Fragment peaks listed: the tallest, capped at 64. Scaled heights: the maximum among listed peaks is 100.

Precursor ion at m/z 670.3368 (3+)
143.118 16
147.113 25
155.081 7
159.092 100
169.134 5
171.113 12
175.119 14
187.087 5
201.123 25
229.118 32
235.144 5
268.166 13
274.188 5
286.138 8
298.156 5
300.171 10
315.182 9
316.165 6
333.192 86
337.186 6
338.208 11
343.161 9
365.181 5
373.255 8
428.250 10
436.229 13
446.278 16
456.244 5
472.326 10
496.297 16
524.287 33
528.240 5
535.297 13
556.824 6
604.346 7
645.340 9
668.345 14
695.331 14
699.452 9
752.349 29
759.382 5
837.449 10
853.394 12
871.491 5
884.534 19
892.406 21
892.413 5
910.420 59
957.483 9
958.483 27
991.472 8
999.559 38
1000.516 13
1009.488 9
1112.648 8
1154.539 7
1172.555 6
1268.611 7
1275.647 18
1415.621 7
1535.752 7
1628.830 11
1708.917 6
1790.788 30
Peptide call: GLDGIQGPVYVGTGC[Carbamidomethyl]VFNR (0.99)
Mods: carbamidomethylation on C15; Elemental formula: C88H137N25O27S; Error: +2.4 ppm; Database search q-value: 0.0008; Neutral mass: 2007.989 Da; Order taken from the database: G1-L2, Q6-V9, F17-N18
Fragment ions:
143.118 → a2
171.113 → b2
175.119 → y1
286.138 → b3
343.161 → b4
428.250 → a5
436.229 → y3
456.244 → b5
535.297 → y4
695.331 → y5
752.349 → y6
837.449 → b9
853.394 → y7
892.406 → y8-H2O
910.420 → y8
991.472 → y9-H2O
1000.516 → b10
1009.488 → y9
1154.539 → y10-H2O
1172.555 → y10
1535.752 → y14-H2O

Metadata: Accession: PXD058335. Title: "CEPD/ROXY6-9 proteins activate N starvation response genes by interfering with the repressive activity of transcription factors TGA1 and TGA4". organism=Arabidopsis thaliana. The sample: strain: Col-0; material: root; treatment: biotin 150 µM, 1 h; extract: streptavidin pull-down of biotinylated proteins. Digested with trypsin. Acquired on Q Exactive HF. The software merged each recognised isotope cluster into one peak at charge 1.